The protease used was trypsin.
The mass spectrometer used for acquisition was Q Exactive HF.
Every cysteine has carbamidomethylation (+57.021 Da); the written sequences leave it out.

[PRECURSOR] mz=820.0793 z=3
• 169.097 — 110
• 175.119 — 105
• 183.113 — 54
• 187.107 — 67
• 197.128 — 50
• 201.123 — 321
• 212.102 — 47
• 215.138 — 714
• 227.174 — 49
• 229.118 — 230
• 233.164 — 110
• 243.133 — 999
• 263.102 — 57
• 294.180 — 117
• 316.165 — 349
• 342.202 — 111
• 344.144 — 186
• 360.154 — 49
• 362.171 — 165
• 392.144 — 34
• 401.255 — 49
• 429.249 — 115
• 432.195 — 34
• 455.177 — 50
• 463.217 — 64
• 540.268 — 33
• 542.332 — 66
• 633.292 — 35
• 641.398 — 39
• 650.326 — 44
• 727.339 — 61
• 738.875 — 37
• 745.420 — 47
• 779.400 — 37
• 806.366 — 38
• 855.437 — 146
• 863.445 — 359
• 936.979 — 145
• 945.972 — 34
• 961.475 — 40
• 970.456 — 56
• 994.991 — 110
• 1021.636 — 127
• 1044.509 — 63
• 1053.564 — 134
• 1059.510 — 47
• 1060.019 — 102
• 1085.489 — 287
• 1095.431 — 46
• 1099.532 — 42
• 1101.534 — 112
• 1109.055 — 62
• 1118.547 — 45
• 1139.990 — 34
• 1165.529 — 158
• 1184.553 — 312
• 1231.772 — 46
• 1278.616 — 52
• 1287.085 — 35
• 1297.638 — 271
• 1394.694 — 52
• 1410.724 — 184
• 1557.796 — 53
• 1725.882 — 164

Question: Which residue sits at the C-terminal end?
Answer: That is lysine (K).

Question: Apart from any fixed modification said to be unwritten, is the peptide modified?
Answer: Nope.

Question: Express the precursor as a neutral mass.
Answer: Neutral mass = 3 × (m/z − 1.00728) = 2457.216 Da.

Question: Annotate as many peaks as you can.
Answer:
ion	m/z
b2	243.13
a2	215.14
y15(2+)	863.45
internal FPA	316.17
internal EV-CO	201.12
y10	1184.55
y9	1085.49
y11	1297.64
internal EV	229.12
internal VED	344.14
y12	1410.72
y15	1725.88
y7	855.44
y16(2+)	936.98
y2	294.18
internal PAFI	429.25
b3	342.20
internal PA	169.10
internal PAFIL	542.33
y6	727.34
internal DF	263.10
y8	970.46
y13	1557.80
internal DFP	360.15
internal IL	227.17
y19-H2O(2+)	1099.53
internal PAFILV	641.40
y13(2+)	779.40
internal EDF	392.14

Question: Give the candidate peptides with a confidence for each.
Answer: IEVEDFPAFILVDDKGNDFFK (confidence 0.99)